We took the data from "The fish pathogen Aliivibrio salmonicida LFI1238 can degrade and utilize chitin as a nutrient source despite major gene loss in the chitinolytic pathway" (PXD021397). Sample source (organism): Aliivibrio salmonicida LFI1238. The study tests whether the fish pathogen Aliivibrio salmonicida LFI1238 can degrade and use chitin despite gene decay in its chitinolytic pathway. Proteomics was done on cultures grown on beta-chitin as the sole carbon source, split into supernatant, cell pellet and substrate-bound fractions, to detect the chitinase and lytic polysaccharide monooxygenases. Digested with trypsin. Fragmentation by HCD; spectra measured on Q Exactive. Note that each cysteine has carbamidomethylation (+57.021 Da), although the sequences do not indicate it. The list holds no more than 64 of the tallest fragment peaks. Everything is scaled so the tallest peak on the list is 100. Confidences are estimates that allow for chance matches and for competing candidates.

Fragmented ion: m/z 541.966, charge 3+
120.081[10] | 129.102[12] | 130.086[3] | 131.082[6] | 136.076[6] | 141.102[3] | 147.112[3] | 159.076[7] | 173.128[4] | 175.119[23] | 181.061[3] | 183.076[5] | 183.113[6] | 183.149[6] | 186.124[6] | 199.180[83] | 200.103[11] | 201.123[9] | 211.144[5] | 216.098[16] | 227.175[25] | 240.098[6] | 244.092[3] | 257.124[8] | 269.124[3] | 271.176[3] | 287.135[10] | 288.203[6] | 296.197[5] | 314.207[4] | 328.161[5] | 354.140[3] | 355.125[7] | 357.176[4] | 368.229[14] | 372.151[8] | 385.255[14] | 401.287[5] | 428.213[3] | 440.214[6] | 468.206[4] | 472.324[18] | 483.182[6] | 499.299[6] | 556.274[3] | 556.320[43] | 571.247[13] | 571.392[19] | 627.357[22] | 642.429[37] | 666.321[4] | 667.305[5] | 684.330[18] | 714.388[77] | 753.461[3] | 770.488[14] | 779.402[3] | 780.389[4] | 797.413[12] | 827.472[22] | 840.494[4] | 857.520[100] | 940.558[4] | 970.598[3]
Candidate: AQQQDILISAGNPIR
Confidence in the match: 0.99
Could also be: none close
Chemical formula: C69H118N22O23
Theoretical neutral mass: 1622.8740 Da
Bond coverage: 12 of 14
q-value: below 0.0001
Measured neutral mass: 1622.876 Da
Residues the ladder does not order: A1-Q2, Q4-D5
Annotated peaks: y7+ (714.388), y5+ (556.320), y1+ (175.119), y6+ (627.357), y8+ (827.472), b6+ (684.330), internal SAG (216.098), y3+ (385.255), y3-NH3+ (368.229), b5+ (571.247), b7+ (797.413), b2+ (200.103), internal QQD (372.151), y2+ (288.203), y4+ (499.299), b3+ (328.161), b2-NH3+ (183.076), b6-NH3+ (667.305), b7-NH3+ (780.389), b6-H2O+ (666.321), y9+ (940.558), internal QDI (357.176), y2-NH3+ (271.176), internal GNP (269.124), b7-H2O+ (779.402)
Probable co-eluting peptide: LISQAVAIIR/2 at m/z 542.35, with b2+ (227.175), b3+ (314.207), y3+ (401.287), y4+ (472.324), y5+ (571.392), y6+ (642.429), y7+ (770.488), y8+ (857.520), y9+ (970.598)